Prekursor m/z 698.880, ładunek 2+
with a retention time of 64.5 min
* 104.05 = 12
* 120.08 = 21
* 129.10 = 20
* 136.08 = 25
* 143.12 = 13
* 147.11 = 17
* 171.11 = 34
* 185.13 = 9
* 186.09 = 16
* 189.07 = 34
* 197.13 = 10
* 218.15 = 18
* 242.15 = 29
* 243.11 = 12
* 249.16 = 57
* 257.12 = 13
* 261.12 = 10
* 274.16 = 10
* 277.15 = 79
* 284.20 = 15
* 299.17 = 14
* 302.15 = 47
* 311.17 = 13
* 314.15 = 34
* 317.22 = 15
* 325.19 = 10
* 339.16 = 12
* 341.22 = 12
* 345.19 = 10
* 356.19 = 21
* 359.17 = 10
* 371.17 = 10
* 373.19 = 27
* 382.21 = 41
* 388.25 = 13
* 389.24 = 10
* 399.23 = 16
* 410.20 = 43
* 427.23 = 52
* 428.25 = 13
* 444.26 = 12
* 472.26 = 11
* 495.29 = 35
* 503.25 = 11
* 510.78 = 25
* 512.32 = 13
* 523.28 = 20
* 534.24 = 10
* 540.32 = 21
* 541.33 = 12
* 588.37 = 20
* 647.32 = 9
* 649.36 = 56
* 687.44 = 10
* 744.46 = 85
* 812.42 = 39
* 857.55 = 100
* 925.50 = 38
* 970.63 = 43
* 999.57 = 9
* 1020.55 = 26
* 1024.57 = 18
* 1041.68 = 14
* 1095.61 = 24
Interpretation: MGIAVIYPYLEK
Probability: 99%
Chemical formula: C67H105N13O17S; Explained intensity: 29%; Taxon: Psylliodes chrysocephalus; Neutral mass: 1395.745 Da
Ions assigned: 649.36: y5 | 302.15: b3 | 812.42: y6 | 925.50: y7 | 189.07: b2 | 373.19: b4 | 136.08: imm. Y | 1095.61: y9 | 129.10: y1-H2O | 1024.57: y8 | 147.11: y1 | 284.20: internal IAV | 341.22: internal GIAV | 444.26: a5 | 104.05: imm. M | 472.26: b5 | 503.25: internal PYLE | 274.16: a3 | 389.24: y3 | 345.19: a4
Probably co-isolated: LGANAILGVSLAVAK, charge 2, m/z 698.93; its peaks: 171.11: b2 | 218.15: y2 | 242.15: b3 | 317.22: y3 | 356.19: b4 | 388.25: y4 | 427.23: b5 | 540.32: b6 | 588.37: y6 | 687.44: y7 | 744.46: y8 | 857.55: y9 | 970.63: y10

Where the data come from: Material from Psylliodes chrysocephalus was analysed. Sample details: material: whole body, adult females (pool of 4). Protein digestion was performed with trypsin. Spectra were recorded on Q Exactive using HCD fragmentation.